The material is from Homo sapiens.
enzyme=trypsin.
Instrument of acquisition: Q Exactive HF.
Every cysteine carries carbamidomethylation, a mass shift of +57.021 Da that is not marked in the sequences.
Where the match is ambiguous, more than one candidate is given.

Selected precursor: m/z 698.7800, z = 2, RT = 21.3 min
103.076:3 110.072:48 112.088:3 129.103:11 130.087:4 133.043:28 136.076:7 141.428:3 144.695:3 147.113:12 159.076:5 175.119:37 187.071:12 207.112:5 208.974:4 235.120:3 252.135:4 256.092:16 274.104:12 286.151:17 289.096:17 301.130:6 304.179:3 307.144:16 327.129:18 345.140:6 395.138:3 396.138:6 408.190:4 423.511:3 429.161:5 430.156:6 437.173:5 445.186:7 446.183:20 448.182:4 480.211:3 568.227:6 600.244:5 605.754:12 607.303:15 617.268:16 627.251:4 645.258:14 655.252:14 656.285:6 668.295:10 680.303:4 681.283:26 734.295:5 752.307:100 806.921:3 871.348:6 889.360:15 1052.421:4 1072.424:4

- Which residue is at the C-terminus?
  Lysine, i.e. K.

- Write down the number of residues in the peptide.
  Peptide length = 12 residues.

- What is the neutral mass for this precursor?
  1395.545 Da, where the mass equals 2 times (m/z − 1.00728).

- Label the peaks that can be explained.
  147.11 y1 +K
307.14 y2 +C
408.19 y3 +T
568.23 y4 +C
655.25 y5 +S
752.31 y6 +P
889.36 y7 +H
445.19 y7++
1052.42 y8 +Y
605.75 y10++ +SA
187.07 b2 +AD
274.10 b3 +S
345.14 b4 +A
645.26 b6 +YH
129.10 y1-H2O
130.09 y1-NH3
734.30 y6-H2O
871.35 y7-H2O
256.09 b3-H2O
327.13 b4-H2O
627.25 b6-H2O
1072.42 b10-H2O
159.08 a2
617.27 a6
235.12 HP internal
301.13 YH internal
110.07 imm H
133.04 imm C(cam)
136.08 imm Y

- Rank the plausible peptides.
  ADSAYHPSCTCK
Certainty: 90%